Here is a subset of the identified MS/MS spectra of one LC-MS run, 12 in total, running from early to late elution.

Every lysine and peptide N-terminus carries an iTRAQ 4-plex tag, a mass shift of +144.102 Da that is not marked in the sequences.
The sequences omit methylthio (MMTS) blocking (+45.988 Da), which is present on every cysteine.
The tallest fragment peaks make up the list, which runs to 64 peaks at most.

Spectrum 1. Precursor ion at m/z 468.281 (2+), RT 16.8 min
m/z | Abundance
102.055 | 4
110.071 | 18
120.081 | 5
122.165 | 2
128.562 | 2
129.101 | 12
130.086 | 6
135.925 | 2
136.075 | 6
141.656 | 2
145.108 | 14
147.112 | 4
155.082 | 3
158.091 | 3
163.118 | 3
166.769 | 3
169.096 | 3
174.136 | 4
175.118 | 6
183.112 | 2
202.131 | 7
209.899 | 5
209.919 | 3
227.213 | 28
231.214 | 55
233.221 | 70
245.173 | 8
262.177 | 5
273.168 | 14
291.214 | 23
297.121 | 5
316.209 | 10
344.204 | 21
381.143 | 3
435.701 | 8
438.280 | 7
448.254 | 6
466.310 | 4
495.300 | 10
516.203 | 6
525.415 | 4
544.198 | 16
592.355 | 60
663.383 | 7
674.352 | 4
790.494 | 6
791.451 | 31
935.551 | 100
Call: GAAPGFK
Reliability: firm
Mods: only the fixed ones
Peak labels: 120.081 (immonium F), 145.108 (intact tag), 174.136 (a1), 202.131 (b1), 245.173 (a2), 273.168 (b2), 291.214 (y1), 316.209 (a3), 344.204 (b3), 438.280 (y2), 495.300 (y3), 592.355 (y4), 663.383 (y5), 935.551 (parent)

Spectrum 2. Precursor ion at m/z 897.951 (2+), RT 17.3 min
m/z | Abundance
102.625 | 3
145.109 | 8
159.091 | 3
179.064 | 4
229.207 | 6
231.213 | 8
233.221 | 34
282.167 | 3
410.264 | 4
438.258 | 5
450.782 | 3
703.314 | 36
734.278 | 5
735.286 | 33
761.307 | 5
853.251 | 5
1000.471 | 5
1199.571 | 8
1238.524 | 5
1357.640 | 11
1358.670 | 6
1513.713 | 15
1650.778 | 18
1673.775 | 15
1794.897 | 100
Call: HGVGTGAAAGGHFQPMR
Reliability: good
Mods: only the fixed ones
Peak labels: 145.109 (intact tag), 282.167 (b1), 410.264 (a3), 438.258 (b3), 1000.471 (y9), 1199.571 (y12), 1357.640 (y14), 1513.713 (y16), 1794.897 (parent)

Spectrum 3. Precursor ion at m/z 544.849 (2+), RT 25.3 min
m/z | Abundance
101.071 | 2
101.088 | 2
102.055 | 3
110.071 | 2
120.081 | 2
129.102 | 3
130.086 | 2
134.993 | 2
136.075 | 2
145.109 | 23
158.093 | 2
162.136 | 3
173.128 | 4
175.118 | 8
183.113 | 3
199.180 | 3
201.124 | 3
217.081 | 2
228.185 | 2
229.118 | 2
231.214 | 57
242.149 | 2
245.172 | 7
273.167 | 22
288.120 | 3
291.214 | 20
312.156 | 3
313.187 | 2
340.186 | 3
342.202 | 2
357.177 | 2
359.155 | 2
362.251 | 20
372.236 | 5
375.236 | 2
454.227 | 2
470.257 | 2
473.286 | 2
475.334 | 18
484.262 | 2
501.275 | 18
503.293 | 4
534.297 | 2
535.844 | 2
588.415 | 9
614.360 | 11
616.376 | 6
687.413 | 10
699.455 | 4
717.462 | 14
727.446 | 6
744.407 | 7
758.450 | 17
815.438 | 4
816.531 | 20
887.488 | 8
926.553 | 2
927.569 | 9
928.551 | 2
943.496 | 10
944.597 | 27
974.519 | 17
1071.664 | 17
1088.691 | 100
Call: QVEILAK
Reliability: firm
Mods: only the fixed ones
Peak labels: 101.071 (immonium Q), 102.055 (immonium E), 145.109 (intact tag), 245.172 (a1), 273.167 (b1), 291.214 (y1), 342.202 (internal VEI), 362.251 (y2), 372.236 (b2), 473.286 (a3), 475.334 (y3), 501.275 (b3), 535.844 (parent-H2O(2+)), 588.415 (y4), 614.360 (b4), 699.455 (y5-H2O), 717.462 (y5), 727.446 (b5), 816.531 (y6), 1088.691 (parent)

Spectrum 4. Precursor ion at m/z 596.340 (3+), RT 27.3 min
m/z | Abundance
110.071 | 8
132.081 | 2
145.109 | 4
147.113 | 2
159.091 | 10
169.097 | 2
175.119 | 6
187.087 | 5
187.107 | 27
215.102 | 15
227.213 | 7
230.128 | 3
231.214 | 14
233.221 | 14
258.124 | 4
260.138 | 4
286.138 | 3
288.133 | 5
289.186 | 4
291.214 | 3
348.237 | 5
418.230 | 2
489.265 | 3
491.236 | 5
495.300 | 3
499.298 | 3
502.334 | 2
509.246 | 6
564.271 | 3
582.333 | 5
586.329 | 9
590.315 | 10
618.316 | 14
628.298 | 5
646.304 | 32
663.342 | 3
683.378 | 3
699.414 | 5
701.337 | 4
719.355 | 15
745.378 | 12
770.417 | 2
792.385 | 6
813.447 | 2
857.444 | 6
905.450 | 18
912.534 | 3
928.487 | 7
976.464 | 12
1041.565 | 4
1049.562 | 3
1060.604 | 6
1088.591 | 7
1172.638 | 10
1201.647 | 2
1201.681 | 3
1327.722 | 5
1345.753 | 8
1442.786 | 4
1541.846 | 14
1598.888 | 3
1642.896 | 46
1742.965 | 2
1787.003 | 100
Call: TVNRPYGGVLSGPAVR
Reliability: good
Mods: only the fixed ones
Peak labels: 145.109 (intact tag), 175.119 (y1), 499.298 (y5), 586.329 (y6), 699.414 (y7), 912.534 (y10), 1060.604 (a9), 1088.591 (b9), 1172.638 (y12), 1201.681 (b10), 1327.722 (b12-H2O), 1442.786 (b13), 1541.846 (y15), 1787.003 (parent)

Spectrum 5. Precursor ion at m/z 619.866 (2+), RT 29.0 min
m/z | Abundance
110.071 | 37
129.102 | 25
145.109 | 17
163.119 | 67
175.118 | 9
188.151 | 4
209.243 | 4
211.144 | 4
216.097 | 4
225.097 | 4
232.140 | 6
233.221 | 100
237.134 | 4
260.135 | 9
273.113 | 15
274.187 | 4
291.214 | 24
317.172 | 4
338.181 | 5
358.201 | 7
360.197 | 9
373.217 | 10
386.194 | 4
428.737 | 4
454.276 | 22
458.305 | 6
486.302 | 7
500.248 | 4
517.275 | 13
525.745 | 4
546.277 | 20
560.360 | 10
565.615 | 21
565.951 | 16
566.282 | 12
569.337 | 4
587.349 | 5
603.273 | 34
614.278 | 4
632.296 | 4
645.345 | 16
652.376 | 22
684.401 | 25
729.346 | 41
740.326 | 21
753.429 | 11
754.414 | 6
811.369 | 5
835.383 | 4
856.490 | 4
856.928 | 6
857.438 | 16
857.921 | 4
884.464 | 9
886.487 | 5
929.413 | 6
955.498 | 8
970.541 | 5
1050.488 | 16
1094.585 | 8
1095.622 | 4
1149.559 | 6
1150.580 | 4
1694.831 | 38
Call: DLITPTYK
Reliability: firm
Mods: only the fixed ones
Peak labels: 145.109 (intact tag), 232.140 (a1), 260.135 (b1), 274.187 (y1-NH3), 291.214 (y1), 373.217 (b2), 454.276 (y2), 458.305 (a3), 486.302 (b3), 569.337 (b4-H2O), 587.349 (b4), 652.376 (y4), 684.401 (b5), 753.429 (y5)

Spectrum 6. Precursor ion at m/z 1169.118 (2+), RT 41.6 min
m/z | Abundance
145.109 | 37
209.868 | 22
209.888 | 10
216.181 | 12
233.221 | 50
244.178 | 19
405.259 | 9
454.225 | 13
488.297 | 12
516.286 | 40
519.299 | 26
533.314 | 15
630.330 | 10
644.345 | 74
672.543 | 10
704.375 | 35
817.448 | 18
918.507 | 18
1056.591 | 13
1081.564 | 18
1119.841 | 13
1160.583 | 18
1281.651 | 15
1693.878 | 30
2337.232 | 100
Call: VSGQQPTTLAEYTLGQGGNK
Reliability: good
Mods: only the fixed ones
Peak labels: 145.109 (intact tag), 216.181 (a1), 244.178 (b1), 405.259 (y2), 516.286 (b4), 519.299 (y4), 630.330 (y5-NH3), 644.345 (b5), 704.375 (y6), 817.448 (y7), 918.507 (y8), 1081.564 (y9), 1160.583 (parent-NH3(2+)), 1281.651 (y11), 1693.878 (y15)

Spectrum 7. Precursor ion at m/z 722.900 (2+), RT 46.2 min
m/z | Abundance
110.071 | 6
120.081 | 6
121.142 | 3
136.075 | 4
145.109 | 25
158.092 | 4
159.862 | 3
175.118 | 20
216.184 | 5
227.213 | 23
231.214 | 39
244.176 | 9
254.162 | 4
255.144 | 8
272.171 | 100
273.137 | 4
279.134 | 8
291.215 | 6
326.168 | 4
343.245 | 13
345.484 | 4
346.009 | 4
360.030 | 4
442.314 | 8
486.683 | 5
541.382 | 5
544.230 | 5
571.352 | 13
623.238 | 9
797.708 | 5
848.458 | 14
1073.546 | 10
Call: VVVEYNPLDPR
Reliability: firm
Mods: only the fixed ones
Peak labels: 136.075 (immonium Y), 145.109 (intact tag), 158.092 (y1-NH3), 175.118 (y1), 216.184 (a1), 244.176 (b1), 254.162 (y2-H2O), 255.144 (y2-NH3), 272.171 (y2), 326.168 (internal PLD), 343.245 (b2), 442.314 (b3), 571.352 (b4), 848.458 (b6)

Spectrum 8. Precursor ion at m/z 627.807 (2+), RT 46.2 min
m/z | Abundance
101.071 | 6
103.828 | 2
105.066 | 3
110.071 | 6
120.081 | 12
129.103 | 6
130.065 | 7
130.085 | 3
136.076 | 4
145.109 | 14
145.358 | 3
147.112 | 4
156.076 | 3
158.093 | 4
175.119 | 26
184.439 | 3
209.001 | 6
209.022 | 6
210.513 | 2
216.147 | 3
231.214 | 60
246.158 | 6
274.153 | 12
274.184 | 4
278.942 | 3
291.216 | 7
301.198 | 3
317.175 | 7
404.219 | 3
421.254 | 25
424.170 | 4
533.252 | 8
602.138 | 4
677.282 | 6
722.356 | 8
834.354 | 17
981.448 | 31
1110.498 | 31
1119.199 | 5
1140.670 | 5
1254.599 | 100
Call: EMQWDFVR
Reliability: firm
Mods: only the fixed ones
Peak labels: 101.071 (immonium Q), 120.081 (immonium F), 145.109 (intact tag), 158.093 (y1-NH3), 175.119 (y1), 246.158 (a1), 274.153 (b1), 274.184 (y2), 421.254 (y3), 533.252 (b3), 722.356 (y5), 834.354 (b5), 981.448 (y7), 1254.599 (parent)

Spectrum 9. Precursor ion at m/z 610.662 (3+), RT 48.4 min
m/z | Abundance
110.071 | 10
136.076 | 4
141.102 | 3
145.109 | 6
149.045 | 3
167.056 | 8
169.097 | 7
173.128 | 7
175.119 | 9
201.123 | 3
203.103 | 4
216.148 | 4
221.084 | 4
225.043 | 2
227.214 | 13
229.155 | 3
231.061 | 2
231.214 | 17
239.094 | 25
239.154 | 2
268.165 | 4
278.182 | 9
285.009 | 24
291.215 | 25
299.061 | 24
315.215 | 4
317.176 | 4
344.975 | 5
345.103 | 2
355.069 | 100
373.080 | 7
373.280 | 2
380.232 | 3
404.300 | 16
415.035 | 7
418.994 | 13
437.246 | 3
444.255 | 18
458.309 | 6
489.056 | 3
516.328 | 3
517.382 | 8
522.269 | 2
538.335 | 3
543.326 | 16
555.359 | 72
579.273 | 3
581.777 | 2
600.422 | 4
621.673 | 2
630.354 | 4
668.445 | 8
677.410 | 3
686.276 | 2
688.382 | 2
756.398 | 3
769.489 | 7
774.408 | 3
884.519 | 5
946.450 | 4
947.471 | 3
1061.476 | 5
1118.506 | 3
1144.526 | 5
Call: AVEVSGSGDDTLPAVLR
Reliability: firm
Mods: only the fixed ones | From protein: Uncharacterized protein (TRITD_3Av1G265810, A0A9R0S050) | Protein's organism: Triticum turgidum
Peak labels: 145.109 (intact tag), 175.119 (y1), 216.148 (b1), 268.165 (internal PAV), 278.182 (y5(2+)), 315.215 (b2), 444.255 (b3), 458.309 (y4), 538.335 (y5-NH3), 543.326 (b4), 555.359 (y5), 630.354 (b5), 668.445 (y6), 756.398 (b7-H2O), 769.489 (y7), 774.408 (b7), 884.519 (y8), 946.450 (b9), 1061.476 (b10), 1144.526 (b11-H2O)

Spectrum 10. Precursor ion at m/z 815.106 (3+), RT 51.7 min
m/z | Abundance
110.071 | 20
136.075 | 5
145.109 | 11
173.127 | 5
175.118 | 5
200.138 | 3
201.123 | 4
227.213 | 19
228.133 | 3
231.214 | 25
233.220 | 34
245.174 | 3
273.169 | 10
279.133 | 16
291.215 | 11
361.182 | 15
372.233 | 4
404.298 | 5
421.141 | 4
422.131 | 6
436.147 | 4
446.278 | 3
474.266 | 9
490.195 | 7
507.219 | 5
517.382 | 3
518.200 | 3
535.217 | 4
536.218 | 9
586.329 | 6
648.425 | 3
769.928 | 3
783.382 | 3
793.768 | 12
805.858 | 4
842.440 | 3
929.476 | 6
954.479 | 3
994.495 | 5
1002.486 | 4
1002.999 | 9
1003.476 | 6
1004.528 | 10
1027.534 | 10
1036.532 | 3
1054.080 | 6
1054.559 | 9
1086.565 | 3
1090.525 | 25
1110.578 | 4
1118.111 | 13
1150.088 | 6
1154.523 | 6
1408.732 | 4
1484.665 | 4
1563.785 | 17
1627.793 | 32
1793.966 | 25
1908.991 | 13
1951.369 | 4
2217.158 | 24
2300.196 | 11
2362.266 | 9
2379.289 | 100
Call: QVVDQQLAGRLPWSTGLQM[Oxidation]R
Reliability: good
Mods: oxidation on M19
Peak labels: 145.109 (intact tag), 175.118 (y1), 245.174 (a1), 273.169 (b1), 361.182 (y6(2+)), 372.233 (b2), 586.329 (b4), 793.768 (parent-CH4SO(3+)), 842.440 (b6), 929.476 (y16(2+)), 1004.528 (y18-CH4SO(2+)), 1027.534 (y18-H2O(2+)), 1036.532 (y18(2+)), 1793.966 (y16-CH4SO), 1908.991 (y17-CH4SO)

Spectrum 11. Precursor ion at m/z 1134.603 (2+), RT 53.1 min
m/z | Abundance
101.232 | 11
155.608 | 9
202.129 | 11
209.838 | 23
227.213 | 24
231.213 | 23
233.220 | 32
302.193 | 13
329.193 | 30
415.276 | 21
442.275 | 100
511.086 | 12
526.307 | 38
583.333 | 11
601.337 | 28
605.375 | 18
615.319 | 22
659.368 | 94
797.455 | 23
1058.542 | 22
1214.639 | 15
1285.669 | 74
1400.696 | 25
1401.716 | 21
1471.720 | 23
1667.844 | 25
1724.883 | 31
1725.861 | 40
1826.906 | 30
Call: GQLTGPVADAGVTVTEADLPGR
Reliability: good
Mods: only the fixed ones
Peak labels: 202.129 (b1), 302.193 (a2), 329.193 (y3), 415.276 (a3), 442.275 (y4), 526.307 (b4-H2O), 583.333 (b5-H2O), 601.337 (b5), 797.455 (b7), 1058.542 (y10), 1214.639 (y12), 1285.669 (y13), 1400.696 (y14), 1471.720 (y15), 1667.844 (y17), 1724.883 (y18), 1826.906 (b18)

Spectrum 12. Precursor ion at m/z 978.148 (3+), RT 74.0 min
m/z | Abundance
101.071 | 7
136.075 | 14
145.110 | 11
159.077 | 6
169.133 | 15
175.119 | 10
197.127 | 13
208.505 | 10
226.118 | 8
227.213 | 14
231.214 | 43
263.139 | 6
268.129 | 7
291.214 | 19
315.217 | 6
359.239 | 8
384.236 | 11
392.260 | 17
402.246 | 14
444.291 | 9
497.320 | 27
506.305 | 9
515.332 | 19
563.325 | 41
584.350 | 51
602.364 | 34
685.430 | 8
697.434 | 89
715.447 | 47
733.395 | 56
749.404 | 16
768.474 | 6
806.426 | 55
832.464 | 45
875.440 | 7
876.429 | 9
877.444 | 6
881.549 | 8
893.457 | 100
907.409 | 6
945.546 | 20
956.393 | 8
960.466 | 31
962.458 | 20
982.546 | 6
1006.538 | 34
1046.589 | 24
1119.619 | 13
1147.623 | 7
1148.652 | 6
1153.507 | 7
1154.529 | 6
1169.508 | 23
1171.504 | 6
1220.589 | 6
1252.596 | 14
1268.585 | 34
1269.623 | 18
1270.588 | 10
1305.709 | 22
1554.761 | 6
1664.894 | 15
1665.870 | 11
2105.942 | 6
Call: VASISLPTSCASAGTQCLISGWGNTK
Reliability: firm
Mods: only the fixed ones | From protein: Serine protease 1 (PRSS1, P00760) | Protein's organism: Bos taurus
Peak labels: 101.071 (immonium Q), 145.110 (intact tag), 159.077 (internal AS), 291.214 (y1), 315.217 (b2), 384.236 (b3-H2O), 392.260 (y2), 402.246 (b3), 497.320 (b4-H2O), 506.305 (y3), 515.332 (b4), 563.325 (y4), 584.350 (b5-H2O), 602.364 (b5), 697.434 (b6-H2O), 715.447 (b6), 749.404 (y5), 806.426 (y6), 875.440 (y7-H2O), 876.429 (y7-NH3), 893.457 (y7), 1006.538 (y8), 1119.619 (y9), 1220.589 (b11), 1554.761 (y13)

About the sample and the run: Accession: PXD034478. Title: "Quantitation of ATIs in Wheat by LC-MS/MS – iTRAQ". Species in the dataset: Triticum aestivum and Triticum turgidum subsp. durum. Amylase/trypsin inhibitors (ATIs) were silenced in common wheat (Bobwhite, by RNAi) and durum wheat (Svevo, by CRISPR-Cas9 editing), and controls and silenced lines were compared by several LC-MS/MS quantitation approaches. In this iTRAQ dataset each durum or common wheat repetition combined the control cultivar (two channels) and one silenced line (two channels) in a 4-plex, fractionated into 12 high-pH fractions. Experimental condition: material: wholemeal flour (grain); extract: total extractable protein (50% 1-propanol, Tris-HCl, DTT), tryptic peptides; itraq mix: control cultivar (114, 116) and ATI-silenced line (115, 117). Digestion was done with trypsin. Instrument | Q Exactive HF.